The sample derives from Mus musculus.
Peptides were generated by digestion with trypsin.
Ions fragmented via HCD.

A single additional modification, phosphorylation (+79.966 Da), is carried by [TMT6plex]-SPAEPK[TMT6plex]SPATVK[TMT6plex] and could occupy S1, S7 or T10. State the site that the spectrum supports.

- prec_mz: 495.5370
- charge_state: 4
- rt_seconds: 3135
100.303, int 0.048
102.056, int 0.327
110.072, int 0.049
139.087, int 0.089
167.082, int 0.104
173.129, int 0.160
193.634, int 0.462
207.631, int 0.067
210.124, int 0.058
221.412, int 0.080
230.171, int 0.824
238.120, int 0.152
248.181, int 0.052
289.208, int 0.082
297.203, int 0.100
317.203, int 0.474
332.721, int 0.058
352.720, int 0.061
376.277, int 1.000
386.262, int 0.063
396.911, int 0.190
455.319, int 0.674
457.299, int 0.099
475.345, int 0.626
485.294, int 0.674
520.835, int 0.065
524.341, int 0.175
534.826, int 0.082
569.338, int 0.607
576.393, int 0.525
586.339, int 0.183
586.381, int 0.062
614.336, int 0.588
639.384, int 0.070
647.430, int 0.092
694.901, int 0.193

The modification is on S7: [TMT6plex]-SPAEPK[TMT6plex]S[Phospho]PATVK[TMT6plex]. ion(s): y3 at 576.393 and y4 at 647.430 | fits: S7 | does not fit: T10. The signal assigned to b1 at 317.203, b3 at 485.294 and b4 at 614.336 is compatible with S7 and not with S1.

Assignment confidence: 0.99
Annotation: 102.056 E immonium | 230.171 cleaved tag | 289.208 a1 | 317.203 b1 | 376.277 y1 | 386.262 a2 | 455.319 internal PK[TMT6plex] | 457.299 a3 | 475.345 y2 | 485.294 b3 | 534.826 b6(2+) | 569.338 b7-H3PO4(2+) | 576.393 y3 | 586.339 a4 | 614.336 b4 | 647.430 y4